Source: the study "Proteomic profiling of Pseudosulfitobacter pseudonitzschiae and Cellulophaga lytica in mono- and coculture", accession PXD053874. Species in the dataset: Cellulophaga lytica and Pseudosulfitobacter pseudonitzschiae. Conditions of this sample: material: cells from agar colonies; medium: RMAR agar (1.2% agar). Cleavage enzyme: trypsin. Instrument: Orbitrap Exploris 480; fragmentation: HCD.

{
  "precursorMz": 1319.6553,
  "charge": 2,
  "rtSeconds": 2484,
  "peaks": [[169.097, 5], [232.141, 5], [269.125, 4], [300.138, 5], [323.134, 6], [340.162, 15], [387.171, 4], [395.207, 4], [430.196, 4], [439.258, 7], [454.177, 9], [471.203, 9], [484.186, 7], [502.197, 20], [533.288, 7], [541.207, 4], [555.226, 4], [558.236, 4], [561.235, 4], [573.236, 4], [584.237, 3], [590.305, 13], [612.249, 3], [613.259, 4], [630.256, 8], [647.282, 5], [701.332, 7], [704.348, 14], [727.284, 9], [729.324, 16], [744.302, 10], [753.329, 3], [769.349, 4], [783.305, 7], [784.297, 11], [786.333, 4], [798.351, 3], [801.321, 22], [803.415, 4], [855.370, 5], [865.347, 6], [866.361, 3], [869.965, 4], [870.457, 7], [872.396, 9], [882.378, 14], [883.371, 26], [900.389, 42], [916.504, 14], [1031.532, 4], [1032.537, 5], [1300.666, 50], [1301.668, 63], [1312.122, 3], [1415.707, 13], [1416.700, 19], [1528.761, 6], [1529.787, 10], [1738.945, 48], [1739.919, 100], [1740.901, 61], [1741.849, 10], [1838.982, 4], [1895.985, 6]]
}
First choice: GNPAMSDAGVPIIDPTADLVNGPGFGR
Assignment confidence: 98%
Calculated monoisotopic mass: 2637.2857 Da
Explained intensity: 56%
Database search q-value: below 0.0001
Taxon: Cellulophaga lytica
Measured neutral mass: 2637.296 Da
Order taken from the database: G1-P3, D7-A8, P11-I12, P15-A17, P23-F25, G26-R27
Assigned peaks: internal PA = 169.097; y(2)+ = 232.141; b(3)+ = 269.125; internal PAM = 300.138; b(4)-NH3+ = 323.134; b(4)+ = 340.162; internal PAMS = 387.171; internal PIID = 439.258; b(5)-NH3+ = 454.177; b(5)+ = 471.203; internal PAMSD = 502.197; y(5)+ = 533.288; b(6)-NH3+ = 541.207; b(6)+ = 558.236; internal PAMSDA = 573.236; y(6)+ = 590.305; y(7)+ = 704.348; b(8)+ = 744.302; b(9)-H2O+ = 783.305; b(9)-NH3+ = 784.297; b(9)+ = 801.321; y(8)+ = 803.415; y(17)++ = 869.965; a(10)+ = 872.396; b(10)-H2O+ = 882.378; b(10)-NH3+ = 883.371; b(10)+ = 900.389; y(9)+ = 916.504; y(10)+ = 1031.532; y(21)-NH3++ = 1032.537; y(13)+ = 1300.666; y(13)+ isotope = 1301.668; y(14)+ = 1415.707; y(14)+ isotope = 1416.700; y(15)+ = 1528.761